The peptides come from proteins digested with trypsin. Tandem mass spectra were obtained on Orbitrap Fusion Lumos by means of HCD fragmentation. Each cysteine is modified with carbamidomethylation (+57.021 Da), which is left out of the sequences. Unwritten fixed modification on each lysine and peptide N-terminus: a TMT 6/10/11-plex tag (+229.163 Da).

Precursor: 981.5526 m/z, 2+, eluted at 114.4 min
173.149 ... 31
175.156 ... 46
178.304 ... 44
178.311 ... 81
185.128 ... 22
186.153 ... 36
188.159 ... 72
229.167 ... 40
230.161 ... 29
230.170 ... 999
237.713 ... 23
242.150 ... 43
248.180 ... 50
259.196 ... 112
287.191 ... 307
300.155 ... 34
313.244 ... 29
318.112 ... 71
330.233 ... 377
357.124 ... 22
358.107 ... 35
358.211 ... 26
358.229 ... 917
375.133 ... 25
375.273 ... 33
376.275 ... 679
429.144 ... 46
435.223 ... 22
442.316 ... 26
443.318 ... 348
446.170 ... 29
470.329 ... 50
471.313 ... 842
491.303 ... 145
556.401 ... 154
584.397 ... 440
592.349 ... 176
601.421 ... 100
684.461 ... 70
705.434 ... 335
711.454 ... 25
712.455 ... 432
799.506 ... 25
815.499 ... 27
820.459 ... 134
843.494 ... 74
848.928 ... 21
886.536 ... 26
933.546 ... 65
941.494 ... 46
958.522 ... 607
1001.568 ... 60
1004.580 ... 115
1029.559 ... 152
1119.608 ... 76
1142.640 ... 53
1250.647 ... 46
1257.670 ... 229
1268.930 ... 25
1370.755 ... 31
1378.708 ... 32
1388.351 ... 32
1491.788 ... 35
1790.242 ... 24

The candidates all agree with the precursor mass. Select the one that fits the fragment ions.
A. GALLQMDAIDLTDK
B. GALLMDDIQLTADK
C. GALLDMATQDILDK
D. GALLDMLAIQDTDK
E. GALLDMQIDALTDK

The answer is A. Looking at matched b and y ions, we get 22 for A, 8 for B, 8 for C, 10 for D and 14 for E.

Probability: 99%
Fragment annotation: cleaved tag at 230.170, b2 at 358.229, b3 at 471.313, y1 at 376.275, b7 at 958.522, b4 at 584.397, b5 at 712.455, a2 at 330.233, a3 at 443.318, y4 at 705.434, b1 at 287.191, b10 at 1257.670, y3 at 592.349, a4 at 556.401, b8 at 1029.559, y2 at 491.303, y5 at 820.459, y7 at 1004.580, a1 at 259.196, y8 at 1119.608, b6 at 843.494, internal MDA at 318.112, a5 at 684.461, y6 at 933.546, a8 at 1001.568, b9 at 1142.640, b7-NH3 at 941.494, y9 at 1250.647, internal LQ at 242.150, y11 at 1491.788, internal DAI at 300.155, y10 at 1378.708, b11 at 1370.755, internal QMDA at 446.170, a6 at 815.499, internal QMD at 375.133, internal AL at 185.128